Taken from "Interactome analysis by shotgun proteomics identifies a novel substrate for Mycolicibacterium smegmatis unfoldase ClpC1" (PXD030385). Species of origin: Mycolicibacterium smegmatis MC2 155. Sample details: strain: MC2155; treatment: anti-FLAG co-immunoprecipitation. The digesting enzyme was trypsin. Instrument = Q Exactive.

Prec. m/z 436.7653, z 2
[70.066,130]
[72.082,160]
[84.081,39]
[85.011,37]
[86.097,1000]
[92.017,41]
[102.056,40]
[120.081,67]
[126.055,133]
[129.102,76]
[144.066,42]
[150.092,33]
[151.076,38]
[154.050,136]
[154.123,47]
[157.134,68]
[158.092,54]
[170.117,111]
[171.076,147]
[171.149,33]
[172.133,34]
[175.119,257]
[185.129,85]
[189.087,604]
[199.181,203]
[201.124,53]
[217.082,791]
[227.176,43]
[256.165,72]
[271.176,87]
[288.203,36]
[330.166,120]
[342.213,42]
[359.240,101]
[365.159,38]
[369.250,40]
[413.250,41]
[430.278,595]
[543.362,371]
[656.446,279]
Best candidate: SELIAAIR (99%)
Explained intensity: 78%; Backbone bonds with an ion: 6 of 7; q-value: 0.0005; From protein: Transcription termination factor Rho (rho, I7G6F1); Position in protein: 82-89
Labelled peaks:
[70.066,130] "?"
[72.082,160] "?"
[84.081,39] "?"
[85.011,37] "?"
[86.097,1000] "imm. L/I"
[92.017,41] "?"
[102.056,40] "imm. E"
[120.081,67] "?"
[126.055,133] "?"
[129.102,76] "?"
[144.066,42] "?"
[150.092,33] "?"
[151.076,38] "?"
[154.050,136] "?"
[154.123,47] "?"
[157.134,68] "internal IA-CO"
[158.092,54] "y1-NH3"
[170.117,111] "?"
[171.076,147] "?"
[171.149,33] "?"
[172.133,34] "?"
[175.119,257] "y1"
[185.129,85] "internal IA"
[189.087,604] "a2"
[199.181,203] "internal LI-CO"
[201.124,53] "?"
[217.082,791] "b2"
[227.176,43] "internal LI"
[256.165,72] "internal IAA"
[271.176,87] "y2-NH3"
[288.203,36] "y2"
[330.166,120] "b3"
[342.213,42] "y3-NH3"
[359.240,101] "y3"
[365.159,38] "?"
[369.250,40] "internal LIAA"
[413.250,41] "y4-NH3"
[430.278,595] "y4"
[543.362,371] "y5"
[656.446,279] "y6"